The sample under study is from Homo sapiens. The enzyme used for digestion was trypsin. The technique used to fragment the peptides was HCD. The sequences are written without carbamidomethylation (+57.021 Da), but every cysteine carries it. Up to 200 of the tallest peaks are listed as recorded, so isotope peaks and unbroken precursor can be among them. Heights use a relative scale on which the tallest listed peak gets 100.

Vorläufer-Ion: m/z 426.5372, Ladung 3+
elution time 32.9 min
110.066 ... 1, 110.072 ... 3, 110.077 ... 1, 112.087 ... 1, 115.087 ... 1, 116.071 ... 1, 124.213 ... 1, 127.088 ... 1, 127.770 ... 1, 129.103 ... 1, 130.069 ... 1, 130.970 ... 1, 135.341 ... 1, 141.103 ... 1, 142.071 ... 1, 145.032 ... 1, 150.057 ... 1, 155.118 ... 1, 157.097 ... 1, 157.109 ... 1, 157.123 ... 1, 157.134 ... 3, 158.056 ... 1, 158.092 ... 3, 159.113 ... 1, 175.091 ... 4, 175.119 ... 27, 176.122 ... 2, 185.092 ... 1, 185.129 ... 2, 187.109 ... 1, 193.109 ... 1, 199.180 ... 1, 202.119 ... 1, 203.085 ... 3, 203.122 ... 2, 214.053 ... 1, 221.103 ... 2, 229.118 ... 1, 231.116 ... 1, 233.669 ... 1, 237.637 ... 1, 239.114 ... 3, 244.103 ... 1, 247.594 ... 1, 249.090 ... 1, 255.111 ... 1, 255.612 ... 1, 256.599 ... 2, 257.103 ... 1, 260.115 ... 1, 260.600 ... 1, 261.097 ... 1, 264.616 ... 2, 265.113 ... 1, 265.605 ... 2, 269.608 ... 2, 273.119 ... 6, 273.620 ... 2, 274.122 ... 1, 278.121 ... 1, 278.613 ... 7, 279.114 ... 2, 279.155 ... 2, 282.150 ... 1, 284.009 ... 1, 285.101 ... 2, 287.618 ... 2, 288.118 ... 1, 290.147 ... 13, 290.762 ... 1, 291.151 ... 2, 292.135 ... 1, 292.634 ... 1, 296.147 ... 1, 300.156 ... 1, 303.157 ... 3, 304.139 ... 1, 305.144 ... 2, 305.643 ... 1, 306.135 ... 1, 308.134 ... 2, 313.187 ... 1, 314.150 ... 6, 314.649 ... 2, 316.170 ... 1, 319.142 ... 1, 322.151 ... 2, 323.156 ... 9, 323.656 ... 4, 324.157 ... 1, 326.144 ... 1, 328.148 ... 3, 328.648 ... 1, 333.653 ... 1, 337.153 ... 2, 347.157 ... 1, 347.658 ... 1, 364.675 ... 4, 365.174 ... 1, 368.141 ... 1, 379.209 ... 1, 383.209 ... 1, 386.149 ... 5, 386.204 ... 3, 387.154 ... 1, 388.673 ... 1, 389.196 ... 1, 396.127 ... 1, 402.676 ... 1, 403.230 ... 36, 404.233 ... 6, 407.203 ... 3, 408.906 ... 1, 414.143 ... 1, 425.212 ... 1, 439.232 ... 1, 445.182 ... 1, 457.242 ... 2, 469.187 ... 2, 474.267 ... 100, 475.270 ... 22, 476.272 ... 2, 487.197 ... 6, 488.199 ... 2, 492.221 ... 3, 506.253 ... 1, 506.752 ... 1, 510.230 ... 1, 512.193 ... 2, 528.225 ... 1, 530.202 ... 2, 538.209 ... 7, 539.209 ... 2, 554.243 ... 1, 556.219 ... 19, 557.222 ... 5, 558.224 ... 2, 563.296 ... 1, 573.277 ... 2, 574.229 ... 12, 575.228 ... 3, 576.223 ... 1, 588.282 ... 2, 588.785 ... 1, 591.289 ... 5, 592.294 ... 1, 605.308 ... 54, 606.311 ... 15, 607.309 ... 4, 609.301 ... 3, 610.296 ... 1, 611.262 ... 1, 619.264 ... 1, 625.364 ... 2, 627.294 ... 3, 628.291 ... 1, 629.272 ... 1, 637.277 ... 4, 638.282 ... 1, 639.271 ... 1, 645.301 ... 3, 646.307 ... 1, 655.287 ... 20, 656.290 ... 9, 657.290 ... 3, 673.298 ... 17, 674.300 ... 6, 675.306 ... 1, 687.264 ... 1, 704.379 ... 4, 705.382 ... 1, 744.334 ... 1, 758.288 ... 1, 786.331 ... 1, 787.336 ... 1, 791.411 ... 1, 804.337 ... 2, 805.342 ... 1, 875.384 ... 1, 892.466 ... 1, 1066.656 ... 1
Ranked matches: {"TM[Oxidation]HTSVMALDR": "98%"}
Elemental formula: C51H88N16O18S2; Explained intensity: 81%; From protein: Kelch repeat and BTB domain-containing protein 3 (KBTBD3, Q8NAB2); Location: 394-404; Taxon: Homo sapiens; Measured neutral mass: 1276.590 Da; Residues whose order the peaks leave open: T1-M2
Ions assigned:
110.072: imm. H
112.087: imm. R-NH3
157.109: y1-H2O
157.134: int. AL-CO
158.092: y1-NH3
159.113: int. SV-CO
175.091: int. MA-CO
175.119: y1
176.122: y1 isotope
185.092: b2-CH4SO
185.129: int. AL
187.109: int. SV
202.119: y3 2+
203.085: int. MA
203.122: int. VM-CO
221.103: int. HT-H2O
229.118: int. LD
231.116: int. VM
237.637: y4 2+
239.114: int. HT
244.103: b4 2+
249.090: b2
273.119: y2-NH3
274.122: y2-NH3 isotope
278.613: b5-H2O 2+
279.114: b5-H2O 2+ isotope
285.101: int. M[Oxidation]H
287.618: b5 2+
288.118: b5 2+ isotope
290.147: y2
291.151: y2 isotope
300.156: int. ALD
303.157: y5 2+
308.134: int. HTS-H2O
316.170: int. MAL
322.151: b3-CH4SO
326.144: int. HTS
328.148: b6-H2O 2+
328.648: b6-H2O 2+ isotope
337.153: b6 2+
368.141: b3-H2O
386.149: b3
386.204: y3-NH3
387.154: b3 isotope
402.676: b7 2+
403.230: y3
404.233: y3 isotope
425.212: int. HTSV
457.242: y4-NH3
469.187: b4-H2O
474.267: y4
475.270: y4 isotope
476.272: y4 2nd isotope
487.197: b4
488.199: b4 isotope
506.253: y9-H2O 2+
506.752: y9-H2O 2+ isotope
510.230: b5-CH4SO
556.219: b5-H2O
557.222: b5-H2O isotope
558.224: b5-H2O 2nd isotope
574.229: b5
575.228: b5 isotope
588.282: y5-NH3
605.308: y5
606.311: y5 isotope
609.301: b6-CH4SO
645.301: a6
646.307: a6 isotope
655.287: b6-H2O
656.290: b6-H2O isotope
657.290: b6-H2O 2nd isotope
673.298: b6
674.300: b6 isotope
675.306: b6 2nd isotope
704.379: y6
705.382: y6 isotope
786.331: b7-H2O
787.336: b7-H2O isotope
791.411: y7
804.337: b7
805.342: b7 isotope
875.384: b8